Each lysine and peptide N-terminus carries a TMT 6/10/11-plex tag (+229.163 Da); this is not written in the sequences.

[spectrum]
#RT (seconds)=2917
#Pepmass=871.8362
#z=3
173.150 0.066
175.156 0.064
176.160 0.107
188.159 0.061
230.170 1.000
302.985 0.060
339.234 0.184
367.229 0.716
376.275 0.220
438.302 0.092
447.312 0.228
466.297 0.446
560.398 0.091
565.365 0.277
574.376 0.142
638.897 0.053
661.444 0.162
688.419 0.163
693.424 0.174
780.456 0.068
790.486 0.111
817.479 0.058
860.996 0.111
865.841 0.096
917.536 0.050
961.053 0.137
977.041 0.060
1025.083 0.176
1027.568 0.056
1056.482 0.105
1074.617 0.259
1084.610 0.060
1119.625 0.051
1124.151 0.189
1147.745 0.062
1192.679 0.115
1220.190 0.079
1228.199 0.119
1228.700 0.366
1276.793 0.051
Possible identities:
1) HVVQSLSTQQEKETIAK 99%
Chemical formula: C106[13C]12H200N27[15N]3O35
Calculated mass: 2612.5106 Da
Precursor error: -9.1 ppm
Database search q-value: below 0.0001
Protein match: ATP synthase subunit b (ATP5PB, A0A9L0TAR1)
Taxon: Equus caballus
Observed mass: 2612.487 Da
Ion assignments:
| m/z | ion |
|---|---|
| 230.170 | cleaved tag |
| 339.234 | a1 |
| 367.229 | b1 |
| 376.275 | y1 |
| 438.302 | a2 |
| 447.312 | y2 |
| 466.297 | b2 |
| 560.398 | y3 |
| 565.365 | b3 |
| 574.376 | y6 2+ |
| 638.897 | y7 2+ |
| 661.444 | y4 |
| 693.424 | b4 |
| 780.456 | b5 |
| 790.486 | y5 |
| 817.479 | y10 2+ |
| 860.996 | y11 2+ |
| 865.841 | p-H2O 3+ |
| 917.536 | y12 2+ |
| 961.053 | y13 2+ |
| 977.041 | b13 2+ |
| 1025.083 | y14 2+ |
| 1027.568 | b14 2+ |
| 1074.617 | y15 2+ |
| 1119.625 | b16 2+ |
| 1124.151 | y16 2+ |
| 1147.745 | y6 |
| 1276.793 | y7 |

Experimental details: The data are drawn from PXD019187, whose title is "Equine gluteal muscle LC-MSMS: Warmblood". The sample originates from Equus caballus. Sample conditions: strain: Warmblood; material: gluteus medius muscle; mixed groups: myofibrillar myopathy and control horses in one TMT10 set; extract: RIPA buffer protein extract, tryptic peptides. Cleaved with trypsin. The measurements were made on Q Exactive HF.